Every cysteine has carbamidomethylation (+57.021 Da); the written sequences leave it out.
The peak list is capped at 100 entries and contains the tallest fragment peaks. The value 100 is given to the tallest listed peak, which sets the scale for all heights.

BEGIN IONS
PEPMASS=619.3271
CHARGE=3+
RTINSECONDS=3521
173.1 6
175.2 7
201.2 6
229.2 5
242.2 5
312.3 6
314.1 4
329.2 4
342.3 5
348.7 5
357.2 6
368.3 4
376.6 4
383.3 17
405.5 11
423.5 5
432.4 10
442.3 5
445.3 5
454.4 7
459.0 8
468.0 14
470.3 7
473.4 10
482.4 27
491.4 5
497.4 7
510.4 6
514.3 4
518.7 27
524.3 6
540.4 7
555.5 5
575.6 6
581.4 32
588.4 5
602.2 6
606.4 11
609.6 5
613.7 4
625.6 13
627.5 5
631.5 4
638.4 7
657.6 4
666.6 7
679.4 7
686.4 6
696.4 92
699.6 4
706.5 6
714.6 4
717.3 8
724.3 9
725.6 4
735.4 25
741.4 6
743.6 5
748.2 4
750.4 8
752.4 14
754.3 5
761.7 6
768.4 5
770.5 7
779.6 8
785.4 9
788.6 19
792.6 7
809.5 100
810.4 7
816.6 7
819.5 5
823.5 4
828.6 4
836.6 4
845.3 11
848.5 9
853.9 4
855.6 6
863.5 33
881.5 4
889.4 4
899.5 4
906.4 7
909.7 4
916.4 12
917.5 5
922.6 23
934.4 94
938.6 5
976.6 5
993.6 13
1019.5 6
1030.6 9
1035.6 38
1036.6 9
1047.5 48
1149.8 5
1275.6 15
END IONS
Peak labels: {"y1 +R": 175.2, "y2 +H": 312.3, "y3 +A": 383.3, "y4 +V": 482.4, "y5 +V": 581.4, "y6 +D": 696.4, "y7 +I": 809.5, "y7++": 405.5, "y8 +I": 922.6, "y9 +A": 993.6, "y9++": 497.4, "b5": 491.4, "b6 +D": 606.4, "b7 +E": 735.4, "b8 +Q": 863.5, "b8++": 432.4, "b9 +A": 934.4, "b9++": 468.0, "b10 +I": 1047.5, "b10++": 524.3, "b12 +ID": 1275.6, "b12++": 638.4, "b6-H2O": 588.4, "b7-H2O": 717.3, "b9-H2O": 916.4, "b10-NH3": 1030.6, "y7 isotope": 810.4}
Peptide candidates:
1. KGFGTDEQAIIDVVAHR (firm)
Formula: C81H130N24O26; Theoretical neutral mass: 1854.9588 Da; Mass error: +0.4 ppm; Intensity explained: 56%; Observed mass: 1854.959 Da; Termini: one end was not made by the enzyme; Residues the ladder does not order: K1-T5

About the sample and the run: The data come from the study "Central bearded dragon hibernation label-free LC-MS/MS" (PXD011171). The sample was taken from Pogona vitticeps. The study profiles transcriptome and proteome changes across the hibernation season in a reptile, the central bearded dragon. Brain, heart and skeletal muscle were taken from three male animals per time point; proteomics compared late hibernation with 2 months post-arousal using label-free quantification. Digest: trypsin. Mass spectrometer used: Orbitrap Fusion Lumos. Fragment masses are of low resolution, good to about 0.5 m/z.